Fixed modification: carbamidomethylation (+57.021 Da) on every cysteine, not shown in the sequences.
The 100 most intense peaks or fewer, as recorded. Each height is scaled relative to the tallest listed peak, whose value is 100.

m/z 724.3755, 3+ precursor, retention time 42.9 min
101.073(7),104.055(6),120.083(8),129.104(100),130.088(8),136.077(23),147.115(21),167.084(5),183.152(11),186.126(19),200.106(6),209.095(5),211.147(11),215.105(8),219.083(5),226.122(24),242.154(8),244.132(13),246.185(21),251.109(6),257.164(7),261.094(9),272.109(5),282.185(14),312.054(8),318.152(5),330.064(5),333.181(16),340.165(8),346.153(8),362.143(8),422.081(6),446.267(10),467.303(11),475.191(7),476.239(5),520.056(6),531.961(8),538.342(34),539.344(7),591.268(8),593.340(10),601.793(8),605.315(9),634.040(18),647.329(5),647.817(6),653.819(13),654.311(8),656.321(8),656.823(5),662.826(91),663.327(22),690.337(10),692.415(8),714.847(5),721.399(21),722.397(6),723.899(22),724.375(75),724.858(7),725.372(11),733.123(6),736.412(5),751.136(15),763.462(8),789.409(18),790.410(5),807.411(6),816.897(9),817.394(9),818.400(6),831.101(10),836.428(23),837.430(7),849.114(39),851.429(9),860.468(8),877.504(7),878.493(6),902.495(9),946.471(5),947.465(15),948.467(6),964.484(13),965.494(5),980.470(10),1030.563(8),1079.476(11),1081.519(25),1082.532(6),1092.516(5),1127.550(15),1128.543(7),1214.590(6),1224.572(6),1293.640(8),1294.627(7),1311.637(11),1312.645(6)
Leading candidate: AGKPLAPGAN(-nh3)PSYQDGAFLGEK
Conf.: 75%
Precursor neutral mass: 2170.105 Da
Marked peaks: y1 at 147.115 | y3 at 333.181 | y4 at 446.267 | y5 at 593.340 | y7 at 721.399 | y8 at 836.428 | y9 at 964.484 | y10 at 1127.550 | y11 at 1214.590 | y12 at 1311.637 | y12^2 at 656.321 | b3 at 257.164 | b5 at 467.303 | b6 at 538.342 | b8 at 692.415 | b9 at 763.462 | b10 at 860.468 | y1-H2O at 129.104 | y1-NH3 at 130.088 | y9-H2O at 946.471 | y9-NH3 at 947.465 | y12-H2O at 1293.640 | y12-NH3 at 1294.627 | y12-NH3^2 at 647.817 | a2 at 101.073 | prec^3 at 724.375 | internal-APG at 226.122 | internal-PLA at 282.185 | Imm-F at 120.083 | Imm-Y at 136.077 | b6 iso1 at 539.344 | y12^2 iso1 at 656.823 | y7 iso1 at 722.397 | y8 iso1 at 837.430 | y9-NH3 iso1 at 948.467 | y9 iso1 at 965.494 | y12 iso1 at 1312.645

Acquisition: Sample details: material: bacterial cells; medium: meat simulation medium; time: exponential growth phase. Digestion: trypsin. Acquired on Q Exactive HF-X with HCD.